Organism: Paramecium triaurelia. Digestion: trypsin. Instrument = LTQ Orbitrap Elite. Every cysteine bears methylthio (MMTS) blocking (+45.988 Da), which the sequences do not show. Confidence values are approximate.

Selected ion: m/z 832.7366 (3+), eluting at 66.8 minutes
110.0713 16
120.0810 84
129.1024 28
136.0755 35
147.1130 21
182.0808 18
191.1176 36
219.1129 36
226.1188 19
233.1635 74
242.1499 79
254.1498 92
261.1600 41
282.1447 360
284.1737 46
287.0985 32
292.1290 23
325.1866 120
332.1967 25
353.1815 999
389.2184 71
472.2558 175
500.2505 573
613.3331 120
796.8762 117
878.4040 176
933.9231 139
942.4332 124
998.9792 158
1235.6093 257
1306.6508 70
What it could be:
#1 [Gln->pyro-Glu]-QAVAFIQYGNDAPQTATHSTQHK, probability 0.90
Mods: cyclisation to pyroglutamate on the N-terminus
Formula: C109H162N32O36
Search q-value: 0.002
Observed mass: 2495.188 Da
Order taken from the database: Q1-V3, G9-D11, P13-Q21
What each peak is: 147.11 -> y1, 284.17 -> y2, 1235.61 -> y11, 1306.65 -> y12, 796.88 -> y15++, 878.40 -> y16++, 942.43 -> y17++, 998.98 -> y18++, 282.14 -> b3, 353.18 -> b4, 500.25 -> b5, 613.33 -> b6, 129.10 -> y1-H2O, 933.92 -> y17-NH3++, 254.15 -> a3, 325.19 -> a4, 472.26 -> a5, 191.12 -> internal AF-CO, 219.11 -> internal AF, 226.12 -> internal PQ, 233.16 -> internal FI-CO, 242.15 -> internal IQ, 261.16 -> internal FI, 287.10 -> internal GND, 292.13 -> internal QY, 332.20 -> internal AFI, 389.22 -> internal FIQ, 110.07 -> imm H, 120.08 -> imm F, 136.08 -> imm Y